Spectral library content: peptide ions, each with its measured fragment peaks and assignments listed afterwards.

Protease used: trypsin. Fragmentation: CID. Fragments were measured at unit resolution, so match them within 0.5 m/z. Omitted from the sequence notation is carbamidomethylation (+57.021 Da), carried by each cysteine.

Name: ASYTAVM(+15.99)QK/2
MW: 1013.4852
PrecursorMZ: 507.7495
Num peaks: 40
384.14 8
394.64 12
405.00 7
408.37 10
421.95 24 y3
423.00 11
428.59 27 y7²⁺
429.34 21
446.74 14
451.42 9
457.95 7
471.81 7
476.11 18 b5-H2O
477.05 8
485.93 10
487.07 9
488.04 12
488.93 14
489.83 54
490.79 63
491.79 35
492.96 12
494.02 13 b5
495.13 17
496.41 35
497.51 16
498.79 100 precursor-H2O²⁺
499.67 55
501.16 12
502.11 16
521.12 35 y4
522.01 8 y4 13C
592.05 12 y5
593.05 13 b6
677.31 7
693.15 19 y6
752.06 7
773.22 11
774.13 7
886.19 9
Estimated confidence: 98%